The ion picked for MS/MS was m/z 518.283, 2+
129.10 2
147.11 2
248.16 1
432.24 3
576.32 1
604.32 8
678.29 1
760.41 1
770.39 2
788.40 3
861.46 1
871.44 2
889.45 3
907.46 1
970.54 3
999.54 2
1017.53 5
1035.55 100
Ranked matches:
1. RVYGQPSTK (0.90)
Modified residues: none; Monoisotopic mass: 1034.5509 Da; Share of listed intensity explained: 91%; Cleavages seen: 3 of 8; Precursor neutral mass: 1034.551 Da; Order taken from the database: R1-Q5, P6-S7
Identified fragments:
- y1-H2O, 129.10
- y1, 147.11
- y2, 248.16
- y4, 432.24
- a5, 576.32
- b5, 604.32
- a7, 760.41
- b7-H2O, 770.39
- b7, 788.40
- a8, 861.46
- b8-H2O, 871.44
- b8, 889.45
- prec, 1035.55

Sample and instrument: The analysed material came from Homo sapiens. Recorded for this sample: strain: Jurkat; material: cells; health: T-cell acute lymphoblastic leukemia; treatment: lysis with sodium deoxycholate; dose: 0.25% (w/v); extract: HLA class I immunoprecipitation (W6/32); fraction: pooled even fractions. The peptides were measured without protease digestion. Data acquired on Orbitrap Fusion Lumos.